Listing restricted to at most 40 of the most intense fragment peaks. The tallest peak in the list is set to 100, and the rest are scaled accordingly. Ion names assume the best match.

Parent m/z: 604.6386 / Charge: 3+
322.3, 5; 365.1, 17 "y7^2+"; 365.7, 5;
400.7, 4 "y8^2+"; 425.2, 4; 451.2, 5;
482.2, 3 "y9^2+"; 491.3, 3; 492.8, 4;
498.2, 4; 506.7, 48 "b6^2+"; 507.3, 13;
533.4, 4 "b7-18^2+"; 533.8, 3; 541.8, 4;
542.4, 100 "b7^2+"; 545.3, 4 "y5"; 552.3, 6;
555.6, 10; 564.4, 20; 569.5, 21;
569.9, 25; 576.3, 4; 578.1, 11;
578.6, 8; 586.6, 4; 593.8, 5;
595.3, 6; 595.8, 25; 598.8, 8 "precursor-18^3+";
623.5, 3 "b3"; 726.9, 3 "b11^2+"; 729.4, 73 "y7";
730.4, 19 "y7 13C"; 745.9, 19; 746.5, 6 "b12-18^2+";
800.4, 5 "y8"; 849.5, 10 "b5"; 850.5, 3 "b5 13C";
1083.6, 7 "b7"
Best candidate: (+304.21)-FNGPEYAPSNAGQR 90%
Modified residues: a TMTpro tag on the N-terminus; Elemental formula: C73[13C]7H119N21[15N]2O25; Theoretical neutral mass: 1810.8923 Da; Backbone bonds with an ion: 6 of 13; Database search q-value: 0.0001; Measured neutral mass: 1810.894 Da; Residues the ladder does not order: F1-G3, P4-E5, P8-S9, N10-A11, G12-R14

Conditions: Organism of origin: Streptomyces formicae. Recorded for this sample: material: whole-cell biomass; medium: SFM agar; time: 5 days growth. Digest: trypsin. The mass spectrometer used was Orbitrap Eclipse, with CID as the fragmentation method. Fragment m/z values are accurate only to about 0.5.